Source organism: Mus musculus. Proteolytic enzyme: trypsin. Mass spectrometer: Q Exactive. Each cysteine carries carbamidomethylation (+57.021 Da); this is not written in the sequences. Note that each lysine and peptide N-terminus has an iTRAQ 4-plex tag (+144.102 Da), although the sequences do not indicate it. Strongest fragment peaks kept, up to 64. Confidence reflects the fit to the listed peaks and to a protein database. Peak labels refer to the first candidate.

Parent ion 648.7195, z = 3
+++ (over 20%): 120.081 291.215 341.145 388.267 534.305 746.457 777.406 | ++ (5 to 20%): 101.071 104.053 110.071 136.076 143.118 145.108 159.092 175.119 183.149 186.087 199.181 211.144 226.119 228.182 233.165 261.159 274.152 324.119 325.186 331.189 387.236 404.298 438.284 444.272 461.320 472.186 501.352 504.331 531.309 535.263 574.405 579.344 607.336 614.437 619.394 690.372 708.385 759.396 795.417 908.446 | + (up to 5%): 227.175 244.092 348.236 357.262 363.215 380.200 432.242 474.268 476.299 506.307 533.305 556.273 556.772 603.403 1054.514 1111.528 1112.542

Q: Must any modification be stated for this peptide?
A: No, none.

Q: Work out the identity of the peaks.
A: y1 +K at 291.215 | y2 +P at 388.267 | y3 +L at 501.352 | y4 +I at 614.437 | b1 +E at 274.152 | b2 +I at 387.236 | b3 +F at 534.305 | b5 +LV at 746.457 | a3 at 506.307 | int. LP-CO at 183.149 | int. II-CO at 199.181 | int. LP at 211.144 | int. PQ at 226.119 | int. II at 227.175 | int. IF-CO at 233.165 | int. QD at 244.092 | int. IF at 261.159 | int. VPQ at 325.186 | int. PQD at 341.145 | int. PQDM at 472.186 | imm Q at 101.071 | imm M at 104.053 | imm F at 120.081 | whole tag at 145.108

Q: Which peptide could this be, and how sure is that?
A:
* EIFLVPQDMIILPK (0.99)